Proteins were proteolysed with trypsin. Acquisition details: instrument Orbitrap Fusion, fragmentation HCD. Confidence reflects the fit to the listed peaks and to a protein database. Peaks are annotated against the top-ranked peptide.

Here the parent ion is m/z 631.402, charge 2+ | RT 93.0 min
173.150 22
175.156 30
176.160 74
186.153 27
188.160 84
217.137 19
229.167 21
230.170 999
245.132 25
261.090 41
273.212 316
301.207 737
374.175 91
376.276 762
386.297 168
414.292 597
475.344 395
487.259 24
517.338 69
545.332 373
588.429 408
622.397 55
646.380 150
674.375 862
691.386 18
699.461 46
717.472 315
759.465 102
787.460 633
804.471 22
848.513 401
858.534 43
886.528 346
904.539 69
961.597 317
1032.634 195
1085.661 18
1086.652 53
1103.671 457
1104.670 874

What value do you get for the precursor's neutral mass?
Neutral mass = 2 × (m/z − 1.00728) = 1260.789 Da.

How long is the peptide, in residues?
7 residues long.

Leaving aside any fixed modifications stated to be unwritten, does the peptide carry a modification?
Yes, the peptide bears a TMT 6/10/11-plex tag on the N-terminus and a TMT 6/10/11-plex tag on K7.

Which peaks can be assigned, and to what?
376.28 y1; 475.34 y2; 588.43 y3; 717.47 y4; 848.51 y5; 961.60 y6; 301.21 b1; 414.29 b2; 545.33 b3; 674.38 b4; 787.46 b5; 886.53 b6; 699.46 y4-H2O; 273.21 a1; 386.30 a2; 517.34 a3; 646.38 a4; 759.47 a5; 858.53 a6; 622.40 parent-H2O++; 217.14 internal LM-CO; 245.13 internal LM; 261.09 internal ME; 374.18 internal LME; 487.26 internal LMEL; 230.17 whole tag

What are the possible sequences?
[TMT6plex]-ALMELVK[TMT6plex]
Confidence in the match: 0.99